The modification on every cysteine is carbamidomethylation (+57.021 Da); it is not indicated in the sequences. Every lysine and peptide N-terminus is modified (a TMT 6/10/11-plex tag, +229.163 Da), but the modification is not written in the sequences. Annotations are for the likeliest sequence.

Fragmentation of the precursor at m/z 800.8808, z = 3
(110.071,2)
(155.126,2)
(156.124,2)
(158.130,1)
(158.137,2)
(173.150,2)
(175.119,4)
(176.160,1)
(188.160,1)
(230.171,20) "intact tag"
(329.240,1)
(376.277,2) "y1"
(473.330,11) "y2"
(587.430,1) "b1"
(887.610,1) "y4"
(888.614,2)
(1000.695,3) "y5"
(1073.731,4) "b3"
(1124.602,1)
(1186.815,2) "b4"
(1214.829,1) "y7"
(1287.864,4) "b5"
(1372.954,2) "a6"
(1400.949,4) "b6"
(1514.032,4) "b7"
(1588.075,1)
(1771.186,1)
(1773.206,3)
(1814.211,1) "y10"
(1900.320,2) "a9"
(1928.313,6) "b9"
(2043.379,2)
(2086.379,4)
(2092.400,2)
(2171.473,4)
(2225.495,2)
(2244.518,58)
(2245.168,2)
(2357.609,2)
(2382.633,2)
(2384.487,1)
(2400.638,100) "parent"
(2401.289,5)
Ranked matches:
#1 KKELTLLGKPK [99%]
Formula: C98[13C]20H207N20[15N]5O25
Share of listed intensity explained: 60%
Bond coverage: 8 of 10
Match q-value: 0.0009
Protein match: Transcription factor A, mitochondrial (TFAM, Q00059)
Measured neutral mass: 2399.621 Da
Stretches of unproven order: K2-E3, G8-K9

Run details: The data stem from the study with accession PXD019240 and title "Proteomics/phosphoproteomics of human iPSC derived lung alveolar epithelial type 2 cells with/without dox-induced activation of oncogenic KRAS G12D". Organism(s): Homo sapiens. Sample details: strain: iPSC line with NKX2-1 GFP and SFTPC tdTomato reporters; material: iPSC-derived alveolar epithelial type 2 cells; genotype: doxycycline-inducible KRAS G12D in AAVS1; extract: whole proteome; tmt mix: doxycycline vs vehicle. Protease used: trypsin. Instrument for these spectra: Q Exactive HF-X. Charge deconvolution was applied to those fragments whose charge was readable.